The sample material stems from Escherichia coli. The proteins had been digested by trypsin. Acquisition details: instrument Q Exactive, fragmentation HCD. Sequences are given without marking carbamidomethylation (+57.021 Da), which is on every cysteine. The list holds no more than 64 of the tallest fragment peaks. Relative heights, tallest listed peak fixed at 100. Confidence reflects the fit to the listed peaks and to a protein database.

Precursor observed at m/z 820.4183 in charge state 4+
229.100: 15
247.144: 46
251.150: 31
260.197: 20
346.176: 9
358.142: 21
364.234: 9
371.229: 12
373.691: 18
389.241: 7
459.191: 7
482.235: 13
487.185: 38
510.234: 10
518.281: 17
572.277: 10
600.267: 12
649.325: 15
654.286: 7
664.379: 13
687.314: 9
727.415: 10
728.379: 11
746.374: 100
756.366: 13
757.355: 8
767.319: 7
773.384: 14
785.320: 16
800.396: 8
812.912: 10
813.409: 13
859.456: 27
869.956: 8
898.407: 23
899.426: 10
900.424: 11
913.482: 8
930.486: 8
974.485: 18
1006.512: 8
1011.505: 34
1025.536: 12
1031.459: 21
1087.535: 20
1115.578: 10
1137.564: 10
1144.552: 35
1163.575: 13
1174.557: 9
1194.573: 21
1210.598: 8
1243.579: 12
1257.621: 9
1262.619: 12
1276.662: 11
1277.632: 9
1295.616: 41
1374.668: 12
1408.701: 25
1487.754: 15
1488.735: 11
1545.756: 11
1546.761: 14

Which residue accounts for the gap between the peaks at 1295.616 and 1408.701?
For a gap of 113.085, the match is leucine or isoleucine (L/I), with residue mass 113.084.

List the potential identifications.
FVLSN(deam)GHGSMLIYSLLHLTGYDLPMEELK (fairly high, 90%)

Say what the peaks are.
229.100 = internal PM | 247.144 = b2 | 251.150 = internal LH | 260.197 = y2 | 358.142 = internal PME | 364.234 = internal LLH | 371.229 = y3-H2O | 373.691 = y6++ | 389.241 = y3 | 487.185 = internal PMEE | 518.281 = y4 | 600.267 = internal PMEEL | 649.325 = y5 | 746.374 = y6 | 756.366 = b7 | 773.384 = y13++ | 859.456 = y7 | 900.424 = b9 | 974.485 = y8 | 1031.459 = b10 | 1144.552 = b11 | 1194.573 = y10 | 1210.598 = b22++ | 1257.621 = b12 | 1295.616 = y11 | 1408.701 = y12 | 1545.756 = y13 | 1546.761 = y13 13C

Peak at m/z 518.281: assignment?
The peak at m/z 518.281 comes from y4, that is, the last 4 residues (EELK), charge 1+.